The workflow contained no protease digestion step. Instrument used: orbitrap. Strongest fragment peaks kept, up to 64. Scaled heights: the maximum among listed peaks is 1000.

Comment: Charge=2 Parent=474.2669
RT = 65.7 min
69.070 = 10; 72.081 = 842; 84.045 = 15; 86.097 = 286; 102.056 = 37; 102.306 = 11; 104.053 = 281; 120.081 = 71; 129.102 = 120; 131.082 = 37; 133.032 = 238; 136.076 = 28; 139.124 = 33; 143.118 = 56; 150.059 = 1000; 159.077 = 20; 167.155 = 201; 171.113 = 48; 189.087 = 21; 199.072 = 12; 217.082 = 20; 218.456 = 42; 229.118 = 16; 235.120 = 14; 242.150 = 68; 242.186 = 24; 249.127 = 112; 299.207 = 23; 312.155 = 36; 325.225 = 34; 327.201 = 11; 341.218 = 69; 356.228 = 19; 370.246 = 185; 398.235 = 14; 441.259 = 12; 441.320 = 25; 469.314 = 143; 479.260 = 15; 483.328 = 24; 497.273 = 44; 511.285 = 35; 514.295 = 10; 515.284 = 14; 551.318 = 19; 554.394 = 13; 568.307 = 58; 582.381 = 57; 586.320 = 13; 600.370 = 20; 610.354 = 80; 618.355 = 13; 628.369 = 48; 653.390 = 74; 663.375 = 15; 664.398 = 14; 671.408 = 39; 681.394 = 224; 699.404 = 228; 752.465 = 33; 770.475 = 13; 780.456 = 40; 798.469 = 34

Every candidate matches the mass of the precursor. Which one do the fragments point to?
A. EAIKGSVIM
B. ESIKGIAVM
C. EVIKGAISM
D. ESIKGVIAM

Best fit: B
Compare the matched b and y ions: 3 for A, 7 for B, 4 for C and 5 for D.

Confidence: 99%
Annotation: [(150.059, "y_1 +M"), (249.127, "y_2 +V"), (217.082, "b_2 +ES"), (515.284, "b_5 +IKG"), (628.369, "b_6 +I"), (699.404, "b_7 +A"), (798.469, "b_8 +V"), (199.072, "b_2-H2O"), (312.155, "b_3-H2O"), (497.273, "b_5-H2O"), (610.354, "b_6-H2O"), (681.394, "b_7-H2O"), (780.456, "b_8-H2O"), (102.056, "a_1"), (189.087, "a_2"), (600.370, "a_6"), (671.408, "a_7"), (770.475, "a_8"), (143.118, "GI-CO internal"), (171.113, "GI internal"), (242.150, "GIA internal"), (242.186, "IK internal"), (299.207, "IKG internal"), (341.218, "GIAV internal"), (370.246, "KGIA internal"), (72.081, "immonium V"), (84.045, "immonium E-H2O"), (86.097, "immonium L/I"), (104.053, "immonium M")]